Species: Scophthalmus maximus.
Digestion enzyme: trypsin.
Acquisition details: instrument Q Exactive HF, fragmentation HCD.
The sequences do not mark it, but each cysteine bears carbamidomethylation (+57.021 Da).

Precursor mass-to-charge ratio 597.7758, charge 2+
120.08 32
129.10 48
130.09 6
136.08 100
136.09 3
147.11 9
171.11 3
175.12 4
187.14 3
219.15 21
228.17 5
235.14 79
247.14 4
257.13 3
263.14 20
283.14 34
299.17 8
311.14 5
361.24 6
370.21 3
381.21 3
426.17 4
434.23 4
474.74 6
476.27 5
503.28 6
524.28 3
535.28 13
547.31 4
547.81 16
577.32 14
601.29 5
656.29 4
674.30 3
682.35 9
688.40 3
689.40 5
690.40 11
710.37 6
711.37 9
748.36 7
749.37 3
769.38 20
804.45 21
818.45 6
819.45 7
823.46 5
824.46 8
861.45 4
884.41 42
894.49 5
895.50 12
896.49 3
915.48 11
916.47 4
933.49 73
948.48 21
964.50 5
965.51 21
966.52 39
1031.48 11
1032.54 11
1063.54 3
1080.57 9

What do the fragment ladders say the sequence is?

Since the precursor at m/z 597.7758 has charge 2+, its neutral mass is 1193.537 Da.

y series | from C-terminus | start H2O + H+ (19.018):
y1 175.12: +156.10 = R
y? 434.23: +259.11 = a gap that may be C(+57.02) + V, or M + Q (this step gives no order)
y? 535.28: +101.05 = T
y? 682.35: +147.07 = F
y? 769.38: +87.03 = S
y? 884.41: +115.03 = possibly D
y? 1031.48: +147.07 = F
From the last y ion to the whole peptide (MH+): 163.06 = Y

The b ions, taken from the N-terminus, build up from a proton (1.007):
b2 311.14: +310.13 = a gap that may be F + Y (this step gives no order)
b3 426.17: +115.03 = possibly D

Together the steps give YF{115.03}SFT{259.11}R, with each open stretch written as its mass.

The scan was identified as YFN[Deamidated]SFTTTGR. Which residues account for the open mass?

115.03 Da is N[Deamidated], whose residues add up to 115.027.
259.11 Da is TTG, whose residues add up to 259.117.
Whole peptide: calculated 1193.535 Da, measured 1193.537.

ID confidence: very strong, 99%
Peak annotations:
136.08	imm Y
884.41	y8
283.14	a2
120.08	imm F
769.38	y7
535.28	y5
1031.48	y9
682.35	y6
311.14	b2
426.17	b3
175.12	y1
434.23	y4